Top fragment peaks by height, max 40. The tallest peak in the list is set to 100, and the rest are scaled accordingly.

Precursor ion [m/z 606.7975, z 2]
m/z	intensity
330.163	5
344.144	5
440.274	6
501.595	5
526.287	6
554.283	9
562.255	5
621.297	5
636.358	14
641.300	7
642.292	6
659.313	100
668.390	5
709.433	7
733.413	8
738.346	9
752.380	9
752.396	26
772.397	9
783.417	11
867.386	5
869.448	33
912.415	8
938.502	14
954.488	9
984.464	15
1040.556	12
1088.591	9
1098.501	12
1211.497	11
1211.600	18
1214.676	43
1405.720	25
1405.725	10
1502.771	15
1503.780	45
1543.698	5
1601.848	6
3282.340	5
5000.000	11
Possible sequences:
- IDDPLPGTNDR	confident, 99%
Modified residues: none
Elemental formula: C50H81N15O20
Bond coverage: 5 of 10
Observed mass: 1211.580 Da
Fragment assignments: 562.255 y5, 659.313 y6, 330.163 y6^2, 772.397 y7, 869.448 y8, 984.464 y9, 344.144 b3, 554.283 b5, 641.300 y6-H2O, 642.292 y6-NH3, 526.287 a5

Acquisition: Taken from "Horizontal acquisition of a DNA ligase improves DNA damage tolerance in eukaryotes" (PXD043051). Taxon: Adineta vaga. The sample: material: whole animal soluble protein extract. enzyme=trypsin. The peptides were measured on timsTOF Pro.